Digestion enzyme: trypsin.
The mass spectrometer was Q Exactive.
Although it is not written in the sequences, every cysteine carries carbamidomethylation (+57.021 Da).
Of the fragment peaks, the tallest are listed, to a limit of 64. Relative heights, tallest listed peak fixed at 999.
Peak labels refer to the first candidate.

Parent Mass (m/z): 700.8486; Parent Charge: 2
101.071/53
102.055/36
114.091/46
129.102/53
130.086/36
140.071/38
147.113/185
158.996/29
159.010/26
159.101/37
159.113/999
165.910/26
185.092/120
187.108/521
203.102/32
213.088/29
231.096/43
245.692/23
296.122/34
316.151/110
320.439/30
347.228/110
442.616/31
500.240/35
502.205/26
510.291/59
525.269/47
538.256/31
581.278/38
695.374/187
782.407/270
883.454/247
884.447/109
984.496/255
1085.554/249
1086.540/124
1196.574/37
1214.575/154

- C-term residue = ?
  Lysine, i.e. K.

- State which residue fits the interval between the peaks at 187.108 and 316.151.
  Gap 129.043: glutamate (E), residue mass 129.043.

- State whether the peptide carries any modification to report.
  No, none.

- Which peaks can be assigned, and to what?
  {"147.113": "y1", "347.228": "y3", "510.291": "y4", "695.374": "y6", "782.407": "y7", "883.454": "y8", "984.496": "y9", "1085.554": "y10", "1214.575": "y11", "187.108": "b2", "316.151": "b3", "129.102": "y1-H2O", "130.086": "y1-NH3", "1196.574": "y11-H2O", "500.240": "b5-H2O", "159.113": "a2", "185.092": "internal TT-H2O", "203.102": "internal TT", "213.088": "internal ET-H2O", "231.096": "internal ET", "101.071": "imm(Q)", "102.055": "imm(E)"}

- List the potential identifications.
  #1 SVETTTSGQYTVK - 0.99

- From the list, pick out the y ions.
  y1, y3, y4, y6, y7, y8, y9, y10 and y11.

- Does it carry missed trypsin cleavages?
  None were missed.

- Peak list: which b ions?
  b2 and b3.

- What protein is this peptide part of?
  Peptidoglycan-binding protein (BKP66_15005, A0AAP7TB27), residues 71 to 83 (shared; other genes: 1).